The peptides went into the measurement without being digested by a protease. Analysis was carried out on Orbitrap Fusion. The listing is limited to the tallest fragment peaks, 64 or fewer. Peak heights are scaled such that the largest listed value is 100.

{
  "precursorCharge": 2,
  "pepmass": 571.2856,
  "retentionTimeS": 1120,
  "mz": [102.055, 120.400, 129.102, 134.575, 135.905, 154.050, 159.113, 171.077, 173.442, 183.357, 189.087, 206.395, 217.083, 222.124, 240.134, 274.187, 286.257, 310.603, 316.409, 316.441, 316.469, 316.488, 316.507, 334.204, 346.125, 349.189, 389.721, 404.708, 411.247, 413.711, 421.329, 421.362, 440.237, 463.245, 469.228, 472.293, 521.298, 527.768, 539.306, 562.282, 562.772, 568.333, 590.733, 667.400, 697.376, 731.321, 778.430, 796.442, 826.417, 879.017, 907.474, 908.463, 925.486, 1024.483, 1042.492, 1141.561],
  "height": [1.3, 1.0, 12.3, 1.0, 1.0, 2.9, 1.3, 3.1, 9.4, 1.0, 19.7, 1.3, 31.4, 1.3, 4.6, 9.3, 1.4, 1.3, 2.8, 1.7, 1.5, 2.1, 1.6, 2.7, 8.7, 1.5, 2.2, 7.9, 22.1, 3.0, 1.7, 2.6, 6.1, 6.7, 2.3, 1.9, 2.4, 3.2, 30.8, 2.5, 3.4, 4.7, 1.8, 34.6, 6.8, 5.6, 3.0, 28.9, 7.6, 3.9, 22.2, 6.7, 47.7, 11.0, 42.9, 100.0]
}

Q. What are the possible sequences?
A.
1. SEEEKQHRV - confident

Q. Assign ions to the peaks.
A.
mz,ion
102.055,immonium E
189.087,a2
217.083,b2
274.187,y2
334.204,y5++
346.125,b3
389.721,y6-H2O++
411.247,y3
463.245,y7++
521.298,y4-H2O
527.768,y8++
539.306,y4
562.282,parent-H2O++
562.772,parent-NH3++
667.400,y5
731.321,b6
778.430,y6-H2O
796.442,y6
907.474,y7-H2O
908.463,y7-NH3
925.486,y7
1024.483,b8
1141.561,parent